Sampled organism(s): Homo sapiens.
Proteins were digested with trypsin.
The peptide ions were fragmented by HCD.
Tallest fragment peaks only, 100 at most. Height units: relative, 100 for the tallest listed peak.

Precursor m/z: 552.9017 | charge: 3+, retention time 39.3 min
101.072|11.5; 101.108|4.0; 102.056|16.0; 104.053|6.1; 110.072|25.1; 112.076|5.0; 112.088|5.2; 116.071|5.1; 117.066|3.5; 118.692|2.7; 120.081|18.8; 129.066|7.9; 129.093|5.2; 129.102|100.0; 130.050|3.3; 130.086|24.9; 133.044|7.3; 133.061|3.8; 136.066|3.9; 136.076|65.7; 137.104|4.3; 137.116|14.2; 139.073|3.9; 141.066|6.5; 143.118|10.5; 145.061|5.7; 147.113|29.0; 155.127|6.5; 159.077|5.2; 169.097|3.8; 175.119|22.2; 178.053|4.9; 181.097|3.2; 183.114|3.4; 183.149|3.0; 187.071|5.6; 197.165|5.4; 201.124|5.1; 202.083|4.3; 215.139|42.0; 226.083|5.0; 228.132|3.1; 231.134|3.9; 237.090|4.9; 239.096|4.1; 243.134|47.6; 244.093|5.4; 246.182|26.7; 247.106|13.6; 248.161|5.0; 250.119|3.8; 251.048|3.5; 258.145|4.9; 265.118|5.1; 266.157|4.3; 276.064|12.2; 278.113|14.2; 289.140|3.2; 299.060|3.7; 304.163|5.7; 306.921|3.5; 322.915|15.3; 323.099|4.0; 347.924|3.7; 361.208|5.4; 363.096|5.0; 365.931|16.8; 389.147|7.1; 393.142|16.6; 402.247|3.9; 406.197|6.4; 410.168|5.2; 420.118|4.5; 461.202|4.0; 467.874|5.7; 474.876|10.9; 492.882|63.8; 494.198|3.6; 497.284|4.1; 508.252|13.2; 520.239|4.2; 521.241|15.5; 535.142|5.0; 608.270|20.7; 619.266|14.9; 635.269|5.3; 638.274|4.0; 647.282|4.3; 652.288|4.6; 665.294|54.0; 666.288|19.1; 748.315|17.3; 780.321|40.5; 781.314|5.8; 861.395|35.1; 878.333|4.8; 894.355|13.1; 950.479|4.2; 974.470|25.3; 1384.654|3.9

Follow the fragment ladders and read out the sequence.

For precursor m/z 552.9017 and charge 3+: neutral mass 1655.683 Da.

The y ladder begins at 19.018 (water plus a proton) and is read from the C-terminus:
y1 147.113: +128.095 = K
y2 246.182: +99.069 = V
y3 361.208: +115.026 = D
y4 521.241: +160.033 = C(+57.02)
y5 608.270: +87.029 = S
y6 665.294: +57.024 = G
y7 780.321: +115.027 = D
y8 894.355: +114.034 = N
From the final y ion to the full peptide (MH+): 762.34 = a stretch of undetermined residues

Here is the b series, read from the N-terminus and starting from a proton (1.007):
b2 243.134: +242.127 = a gap (could be E + L/I, or K + N, in either order)
b3 406.197: +163.063 = Y
b4 520.239: +114.042 = N
b5 635.269: +115.030 = D

Given the precursor mass, the b ion at 635.269 and the y ion at 894.355 break bonds that are 128.07 apart: Q

From these steps alone: {242.127}YNDQNDGSC(+57.02)DVK.

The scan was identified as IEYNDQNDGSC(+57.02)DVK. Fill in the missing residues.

The gap of 242.127 is IE, calculated 242.127.
Peptide mass: 1655.673 Da (calculated).

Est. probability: 99%
Labelled peaks: 129.102 (y1-H2O) | 136.076 (imm(Y)) | 665.294 (y6) | 243.134 (b2) | 215.139 (a2) | 780.321 (y7) | 147.113 (y1) | 246.182 (y2) | 130.086 (y1-NH3) | 608.270 (y5) | 393.142 (int. YND) | 102.056 (imm(E)) | 521.241 (y4) | 894.355 (y8) | 101.072 (imm(Q)) | 133.044 (imm(C(cam))) | 406.197 (b3) | 361.208 (y3) | 635.269 (b5) | 363.096 (int. SC(+57.02)D) | 420.118 (int. DGSC(+57.02)) | 647.282 (y6-H2O) | 520.239 (b4) | 101.108 (imm(K))